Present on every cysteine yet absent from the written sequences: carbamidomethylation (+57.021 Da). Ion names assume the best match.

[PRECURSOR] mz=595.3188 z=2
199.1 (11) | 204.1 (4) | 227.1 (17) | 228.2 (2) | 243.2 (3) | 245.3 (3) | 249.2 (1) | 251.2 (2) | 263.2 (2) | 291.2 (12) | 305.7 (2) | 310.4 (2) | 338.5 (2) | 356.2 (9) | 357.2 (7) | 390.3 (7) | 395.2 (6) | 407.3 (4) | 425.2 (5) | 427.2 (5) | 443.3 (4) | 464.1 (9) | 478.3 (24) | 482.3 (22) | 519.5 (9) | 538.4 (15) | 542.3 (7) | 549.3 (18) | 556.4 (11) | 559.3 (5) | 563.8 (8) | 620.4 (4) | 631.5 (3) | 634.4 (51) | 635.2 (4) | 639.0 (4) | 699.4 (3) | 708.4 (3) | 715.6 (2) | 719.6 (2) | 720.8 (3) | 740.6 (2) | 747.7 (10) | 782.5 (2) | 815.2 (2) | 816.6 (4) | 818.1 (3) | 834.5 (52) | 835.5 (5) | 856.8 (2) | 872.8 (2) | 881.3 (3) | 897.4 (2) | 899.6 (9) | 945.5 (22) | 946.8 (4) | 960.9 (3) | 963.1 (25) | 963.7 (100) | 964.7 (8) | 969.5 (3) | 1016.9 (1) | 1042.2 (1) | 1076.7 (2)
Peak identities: y9 = 963.7 | y8 = 834.5 | y6 = 634.4 | y9-H2O = 945.5 | y9++ = 482.3 | b2 = 227.1 | b5-H2O = 538.4 | y3 = 291.2 | b5 = 556.4 | a2 = 199.1 | y7 = 747.7 | b8 = 899.6 | y5 = 519.5 | b3 = 356.2 | y9 isotope = 964.7 | y4 = 390.3 | y8 isotope = 835.5 | b4-H2O = 425.2 | b4 = 443.3 | y2 = 204.1 | y8-H2O = 816.6 | b7-H2O = 782.5
ID: LLESIDEVSGK, probability 0.99
Formula: C51H88N12O20
Monoisotopic mass: 1188.6238 Da
Precursor mass error: -0.6 ppm
Backbone bonds with an ion: 8 of 10
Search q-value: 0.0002
Species: Bacillus subtilis
Order not shown by the fragments: G10-K11

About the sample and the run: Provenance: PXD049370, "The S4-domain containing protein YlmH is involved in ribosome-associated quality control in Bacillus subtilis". The specimen is from Bacillus subtilis subsp. subtilis str. 168. Experimental condition: strain: 168; material: cells; medium: LB; extract: anti-FLAG affinity pull-down, in-gel tryptic digest. Digestion was done with trypsin. Analysis was carried out on Q Exactive Plus. Low-resolution MS/MS; allow 0.5 m/z on fragment masses.